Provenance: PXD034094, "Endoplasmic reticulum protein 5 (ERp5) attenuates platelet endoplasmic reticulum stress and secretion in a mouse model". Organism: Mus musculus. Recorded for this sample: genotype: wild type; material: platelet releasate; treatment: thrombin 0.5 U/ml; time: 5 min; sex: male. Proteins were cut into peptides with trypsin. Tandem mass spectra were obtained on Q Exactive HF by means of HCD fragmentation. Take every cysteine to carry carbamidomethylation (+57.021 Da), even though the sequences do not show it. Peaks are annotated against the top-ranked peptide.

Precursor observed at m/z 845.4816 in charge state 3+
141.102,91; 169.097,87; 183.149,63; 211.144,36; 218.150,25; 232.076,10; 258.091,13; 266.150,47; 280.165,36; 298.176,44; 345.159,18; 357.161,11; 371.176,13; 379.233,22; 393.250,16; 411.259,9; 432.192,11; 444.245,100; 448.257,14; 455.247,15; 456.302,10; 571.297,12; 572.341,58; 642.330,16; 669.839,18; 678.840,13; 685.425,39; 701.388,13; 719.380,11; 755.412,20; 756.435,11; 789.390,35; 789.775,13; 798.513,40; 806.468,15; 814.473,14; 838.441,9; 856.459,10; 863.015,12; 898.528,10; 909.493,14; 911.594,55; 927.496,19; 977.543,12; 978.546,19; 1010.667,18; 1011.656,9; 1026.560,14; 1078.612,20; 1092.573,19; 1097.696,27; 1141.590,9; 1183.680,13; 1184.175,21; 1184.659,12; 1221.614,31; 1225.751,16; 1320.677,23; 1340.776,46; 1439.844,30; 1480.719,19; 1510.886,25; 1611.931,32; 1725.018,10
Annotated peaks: y2+ +AK (218.15), y4+ +PE (444.25), y5+ +K (572.34), y6+ +L (685.43), y7+ +L (798.51), y8+ +L (911.59), y8++ (456.30), y9+ +V (1010.67), y10+ +S (1097.70), y11+ +Q (1225.75), y12+ +D (1340.78), y13+ +V (1439.84), y14+ +A (1510.89), y15+ +T (1611.93), y15++ (806.47), y16+ +L (1725.02), y16++ (863.02), y17++ +A (898.53), y18++ +C (978.55), y20++ +SL (1078.61), y22++ +PL (1183.68), b2+ +(+26.02)-AA (169.10), b3+ +P (266.15), b4+ +L (379.23), b5-H2O+ (448.26), a2+ (141.10), PL-CO internal (183.15), PL internal (211.14), CA internal (232.08), PLS-H2O internal (280.17), PLS internal (298.18), LCA internal (345.16), PLSL internal (411.26), SLCA internal (432.19), PLSLCA internal (642.33), y22++ iso1 (1184.18)
Interpretation: (+26.02)-AAPLSLCALTAVDQSVLLLKPEAK
Estimated confidence: 85%
Other possibilities: another sequence or form (prob. 15%)
Modified residues: an acetaldehyde adduct on the N-terminus
Backbone bonds with an ion: 19 of 23
Measured neutral mass: 2533.423 Da
Order not fixed by the main ion series: A1-A2, S5-L6, P21-E22, A23-K24